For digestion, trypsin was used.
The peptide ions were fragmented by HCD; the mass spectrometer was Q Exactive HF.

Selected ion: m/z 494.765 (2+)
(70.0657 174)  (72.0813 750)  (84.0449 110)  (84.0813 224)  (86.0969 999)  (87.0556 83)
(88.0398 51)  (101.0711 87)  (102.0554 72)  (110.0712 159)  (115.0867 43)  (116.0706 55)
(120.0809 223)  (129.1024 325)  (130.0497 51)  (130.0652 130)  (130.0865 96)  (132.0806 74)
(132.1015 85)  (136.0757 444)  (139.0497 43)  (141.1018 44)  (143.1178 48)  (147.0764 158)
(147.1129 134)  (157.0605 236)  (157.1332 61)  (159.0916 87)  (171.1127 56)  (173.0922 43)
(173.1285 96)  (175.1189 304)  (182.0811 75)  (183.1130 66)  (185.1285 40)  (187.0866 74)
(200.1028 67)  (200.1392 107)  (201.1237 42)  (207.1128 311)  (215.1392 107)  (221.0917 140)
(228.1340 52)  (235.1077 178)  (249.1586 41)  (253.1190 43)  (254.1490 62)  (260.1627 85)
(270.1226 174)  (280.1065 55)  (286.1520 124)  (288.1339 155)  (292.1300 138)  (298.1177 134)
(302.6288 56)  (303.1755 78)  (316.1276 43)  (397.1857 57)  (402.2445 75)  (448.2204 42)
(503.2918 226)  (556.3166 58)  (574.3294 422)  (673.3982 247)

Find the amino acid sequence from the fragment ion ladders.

Neutral precursor mass: 987.515 Da, from m/z 494.765 at charge 2+.

Stepping through the y ions from the C-terminus, beginning from water plus a proton (19.018):
y1 175.1189: +156.1011 = R
y2 303.1755: +128.0566 = Q
y3 402.2445: +99.0690 = V
y4 503.2918: +101.0473 = T
y5 574.3294: +71.0376 = A
y6 673.3982: +99.0688 = V
From the last y ion to the whole peptide (MH+): 315.12 = tentatively E + W, order unknown

Sequence with mass gaps: [315.12 Da]VATVQR.

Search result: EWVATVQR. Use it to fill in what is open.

EW weighs 315.122, for the gap of 315.12.
The whole peptide comes to 987.514 Da, against 987.515 measured.

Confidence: 0.99
Assignments: Imm-V at 72.08; Imm-E-H2O at 84.04; Imm-Q at 101.07; a(1) at 102.06; Imm-W at 159.09; y(1) at 175.12; y(2)-NH3 at 286.15; a(2) at 288.13; b(2)-H2O at 298.12; y(2) at 303.18; b(2) at 316.13; b(3)-H2O at 397.19; y(3) at 402.24; y(4) at 503.29; y(5)-H2O at 556.32; y(5) at 574.33; y(6) at 673.40